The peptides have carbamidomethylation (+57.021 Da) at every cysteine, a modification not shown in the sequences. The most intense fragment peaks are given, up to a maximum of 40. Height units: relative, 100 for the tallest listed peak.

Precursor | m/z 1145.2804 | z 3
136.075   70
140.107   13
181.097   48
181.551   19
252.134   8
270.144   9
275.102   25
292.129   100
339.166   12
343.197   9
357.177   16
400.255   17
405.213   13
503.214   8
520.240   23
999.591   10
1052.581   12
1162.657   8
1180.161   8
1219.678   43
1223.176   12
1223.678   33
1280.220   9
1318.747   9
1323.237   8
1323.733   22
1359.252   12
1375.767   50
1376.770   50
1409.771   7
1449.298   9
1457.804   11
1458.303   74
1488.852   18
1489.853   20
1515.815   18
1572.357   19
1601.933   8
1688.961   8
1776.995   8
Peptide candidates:
1. YQLDPTASISAK(prop)VNNSSLIGVGYTQTLRPGVK [very weak]
Ion assignments: 292.129 (b2), 136.075 (immonium Y), 1376.770 (y13 isotope), 1375.767 (y13), 1219.678 (y11), 1223.678 (y23++ isotope), 275.102 (b2-NH3), 520.240 (b4), 1323.733 (y25++ isotope), 1489.853 (y14 isotope), 1488.852 (y14), 400.255 (y4), 357.177 (QLD internal), 405.213 (b3), 1223.176 (y23++), 1457.804 (y28++), 999.591 (y9), 270.144 (PTA internal), 343.197 (SAK(prop) internal), 1318.747 (y12), 1449.298 (y28-NH3++), 1688.961 (y16), 252.134 (PTA-H2O internal), 503.214 (b4-NH3), 1601.933 (y15), 1162.657 (y10), 1323.237 (y25++)

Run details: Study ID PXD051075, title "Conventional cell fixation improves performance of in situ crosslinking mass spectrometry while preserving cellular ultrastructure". Species listed for the study: Escherichia coli and Homo sapiens. The study tests whether pre-fixing cells with 4% formaldehyde, optionally followed by Triton X-100 permeabilization, preserves cell structure and improves in situ protein labeling and crosslinking for crosslinking mass spectrometry. These runs are monovalent NHS-ester labeling experiments in A549 lung carcinoma cells, comparing live cells with formaldehyde-fixed and fixed plus permeabilized cells, to measure the percent of the proteome labeled. Sample conditions: strain: A549; material: cells; treatment: 4% formaldehyde fixation; dose: 1 mM labeling reagent; time: 30 min labeling; medium: Ham's F-12K with 10% FBS. The peptides result from digestion with trypsin. Recorded with HCD fragmentation (instrument: Orbitrap Eclipse).